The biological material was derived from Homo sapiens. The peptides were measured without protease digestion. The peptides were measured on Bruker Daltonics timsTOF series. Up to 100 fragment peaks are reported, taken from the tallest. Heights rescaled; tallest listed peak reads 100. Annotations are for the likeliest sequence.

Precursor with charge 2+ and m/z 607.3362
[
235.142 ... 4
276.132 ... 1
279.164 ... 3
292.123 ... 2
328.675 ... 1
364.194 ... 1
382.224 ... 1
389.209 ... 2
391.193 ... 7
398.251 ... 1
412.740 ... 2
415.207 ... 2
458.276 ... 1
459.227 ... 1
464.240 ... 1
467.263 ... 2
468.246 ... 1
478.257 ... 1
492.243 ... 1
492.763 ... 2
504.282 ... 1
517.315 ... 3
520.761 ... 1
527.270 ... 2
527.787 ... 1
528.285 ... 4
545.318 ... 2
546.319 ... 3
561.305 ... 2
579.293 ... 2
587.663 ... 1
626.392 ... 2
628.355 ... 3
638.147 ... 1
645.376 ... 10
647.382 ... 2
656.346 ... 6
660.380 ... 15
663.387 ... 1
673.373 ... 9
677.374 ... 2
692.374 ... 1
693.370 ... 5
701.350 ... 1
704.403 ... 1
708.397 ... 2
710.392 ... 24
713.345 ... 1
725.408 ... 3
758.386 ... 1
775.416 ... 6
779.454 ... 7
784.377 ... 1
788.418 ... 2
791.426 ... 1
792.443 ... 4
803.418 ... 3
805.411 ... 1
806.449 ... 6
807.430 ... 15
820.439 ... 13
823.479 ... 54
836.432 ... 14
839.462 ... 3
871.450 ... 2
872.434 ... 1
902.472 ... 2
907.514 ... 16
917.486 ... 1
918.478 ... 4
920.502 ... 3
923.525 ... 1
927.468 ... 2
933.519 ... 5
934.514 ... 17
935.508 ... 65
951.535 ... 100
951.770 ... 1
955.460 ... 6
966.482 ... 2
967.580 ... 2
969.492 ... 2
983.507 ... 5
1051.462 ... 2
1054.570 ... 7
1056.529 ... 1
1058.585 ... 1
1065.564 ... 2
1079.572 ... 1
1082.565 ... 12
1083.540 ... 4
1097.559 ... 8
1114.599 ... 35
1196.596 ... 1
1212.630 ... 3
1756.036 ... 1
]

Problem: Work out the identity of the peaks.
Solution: 279.16 (y_2+); 710.39 (y_5+); 823.48 (y_6+); 951.54 (y_7+); 1114.60 (y_8+); 391.19 (b_3+); 504.28 (b_4+); 660.38 (b_5+); 807.43 (b_6+); 935.51 (b_7+); 468.25 (b_7++); 1082.57 (b_8+); 389.21 (y_3-H2O+); 693.37 (y_5-NH3+); 806.45 (y_6-NH3+); 934.51 (y_7-NH3+); 1097.56 (y_8-NH3+); 917.49 (b_7-H2O+); 918.48 (b_7-NH3+); 1065.56 (b_8-NH3+); 235.14 (a_2+); 779.45 (a_6+); 907.51 (a_7+); 1054.57 (a_8+); 276.13 (int. FQ); 292.12 (int. YQ); 398.25 (int. QLR); 545.32 (int. QLRF); 561.31 (int. YQLR); 579.29 (int. RFQF)

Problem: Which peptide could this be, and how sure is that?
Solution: VYQLRFQFL, 99%

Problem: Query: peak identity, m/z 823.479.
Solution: The peak at m/z 823.479 is assigned to y_6+, which represents the last 6 residues (LRFQFL), charge 1+.

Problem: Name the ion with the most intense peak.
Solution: The annotation at m/z 951.535 is y_7+, which stands for the last 7 residues (QLRFQFL), charge 1+.

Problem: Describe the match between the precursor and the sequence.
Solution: The error is -6.3 ppm relative to the theoretical m/z of 607.3400.